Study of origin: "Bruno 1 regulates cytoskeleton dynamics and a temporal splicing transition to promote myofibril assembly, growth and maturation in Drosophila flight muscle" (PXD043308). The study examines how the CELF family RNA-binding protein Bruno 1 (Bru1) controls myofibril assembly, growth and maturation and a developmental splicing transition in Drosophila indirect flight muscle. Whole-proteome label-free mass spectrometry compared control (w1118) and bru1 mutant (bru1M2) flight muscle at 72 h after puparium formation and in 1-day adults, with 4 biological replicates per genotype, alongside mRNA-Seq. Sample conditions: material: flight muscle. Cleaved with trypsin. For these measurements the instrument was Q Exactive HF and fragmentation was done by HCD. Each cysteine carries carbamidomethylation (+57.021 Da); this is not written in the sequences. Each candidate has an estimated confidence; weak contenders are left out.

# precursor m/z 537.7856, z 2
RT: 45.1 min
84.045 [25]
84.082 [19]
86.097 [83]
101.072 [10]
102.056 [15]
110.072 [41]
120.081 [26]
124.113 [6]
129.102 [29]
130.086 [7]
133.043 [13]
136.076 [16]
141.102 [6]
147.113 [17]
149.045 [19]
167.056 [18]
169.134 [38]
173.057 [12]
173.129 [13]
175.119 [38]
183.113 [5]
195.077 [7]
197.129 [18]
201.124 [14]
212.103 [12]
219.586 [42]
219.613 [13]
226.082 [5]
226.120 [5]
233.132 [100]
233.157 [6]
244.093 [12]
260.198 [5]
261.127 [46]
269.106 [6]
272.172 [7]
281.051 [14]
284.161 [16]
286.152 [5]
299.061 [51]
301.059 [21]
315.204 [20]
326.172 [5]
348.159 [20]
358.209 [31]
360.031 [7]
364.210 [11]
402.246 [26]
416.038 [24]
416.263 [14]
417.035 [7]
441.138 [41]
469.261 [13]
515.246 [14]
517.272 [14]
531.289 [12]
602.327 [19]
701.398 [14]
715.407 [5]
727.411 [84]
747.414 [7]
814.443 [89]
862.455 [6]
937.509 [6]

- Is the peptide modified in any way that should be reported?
  Yes, modified as follows: oxidation on M1.

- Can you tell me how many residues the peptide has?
  9 residues in total.

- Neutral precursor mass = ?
  (m/z − 1.00728) × 2 = 1073.557 Da.

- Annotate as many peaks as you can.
  m/z 84.05: imm Q-17
m/z 86.10: imm L/I
m/z 101.07: imm Q
m/z 175.12: y1
m/z 197.13: b2-64
m/z 233.13: a2
m/z 261.13: b2
m/z 284.16: b3-64
m/z 286.15: y2-17
m/z 326.17: PLD internal
m/z 348.16: b3
m/z 364.21: y6^2
m/z 402.25: y3
m/z 517.27: y4
m/z 727.41: y6
m/z 814.44: y7

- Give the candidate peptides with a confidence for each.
  - M[Oxidation]ISPLDVQR (99%)

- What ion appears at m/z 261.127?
  m/z 261.127 is labelled b2, which refers to the first 2 residues (MI), charge 1+.

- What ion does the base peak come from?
  For m/z 233.132, the assignment is a2: the first 2 residues (MI), charge 1+, minus CO.

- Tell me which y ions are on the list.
  y1, y3, y4, y6 and y7.